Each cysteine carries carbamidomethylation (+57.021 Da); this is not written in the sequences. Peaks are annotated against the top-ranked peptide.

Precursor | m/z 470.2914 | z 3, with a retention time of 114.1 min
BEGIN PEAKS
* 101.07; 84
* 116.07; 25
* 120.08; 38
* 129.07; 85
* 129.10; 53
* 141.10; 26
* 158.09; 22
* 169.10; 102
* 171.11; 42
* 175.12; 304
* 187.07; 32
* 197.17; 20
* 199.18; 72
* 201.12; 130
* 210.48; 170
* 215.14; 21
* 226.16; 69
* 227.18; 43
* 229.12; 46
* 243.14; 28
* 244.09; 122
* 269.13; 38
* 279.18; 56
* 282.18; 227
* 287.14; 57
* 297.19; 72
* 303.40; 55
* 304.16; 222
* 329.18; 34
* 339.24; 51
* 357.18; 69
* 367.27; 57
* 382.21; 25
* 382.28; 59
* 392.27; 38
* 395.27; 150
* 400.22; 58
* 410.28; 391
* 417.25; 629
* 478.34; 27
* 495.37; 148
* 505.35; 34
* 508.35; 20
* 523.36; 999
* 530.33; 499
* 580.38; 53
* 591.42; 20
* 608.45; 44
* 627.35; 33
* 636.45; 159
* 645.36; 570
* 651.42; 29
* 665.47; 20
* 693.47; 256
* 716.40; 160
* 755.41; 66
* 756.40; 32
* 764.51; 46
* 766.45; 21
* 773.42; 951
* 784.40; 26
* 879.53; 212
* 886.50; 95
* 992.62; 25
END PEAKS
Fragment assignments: 175.12 [y_1 +R], 304.16 [y_2 +E], 417.25 [y_3 +L], 530.33 [y_4 +L], 645.36 [y_5 +D], 716.40 [y_6 +A], 773.42 [y_7 +G], 886.50 [y_8 +I], 226.16 [b_2 +KP], 297.19 [b_3 +A], 410.28 [b_4 +I], 523.36 [b_5 +I], 636.45 [b_6 +I], 693.47 [b_7 +G], 764.51 [b_8 +A], 879.53 [b_9 +D], 992.62 [b_10 +L], 158.09 [y_1-17], 287.14 [y_2-17], 400.22 [y_3-17], 627.35 [y_5-18], 755.41 [y_7-18], 279.18 [b_3-18], 392.27 [b_4-18], 505.35 [b_5-18], 382.28 [a_4], 495.37 [a_5], 608.45 [a_6], 665.47 [a_7], 101.07 [internal GA-28], 129.07 [internal GA], 141.10 [internal PA-28], 169.10 [internal PA], 171.11 [internal IG], 187.07 [internal AD], 199.18 [internal II-28], 201.12 [internal DL-28], 215.14 [internal LE-28], 227.18 [internal II], 229.12 [internal DL], 243.14 [internal LE], 244.09 [internal GAD], 282.18 [internal PAI], 357.18 [internal IGAD], 395.27 [internal PAII], 508.35 [internal PAIII]
Call: KPAIIIGADLLER, probability 99%
Calculated mass: 1407.8449 Da; Backbone bonds with an ion: 11 of 12

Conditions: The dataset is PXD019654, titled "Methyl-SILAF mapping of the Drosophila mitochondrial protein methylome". Species sampled: Drosophila melanogaster. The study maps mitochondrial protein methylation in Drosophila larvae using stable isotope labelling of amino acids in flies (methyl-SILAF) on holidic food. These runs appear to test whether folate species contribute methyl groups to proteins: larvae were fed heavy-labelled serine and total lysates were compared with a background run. enzyme=trypsin. The fragmentation method was HCD.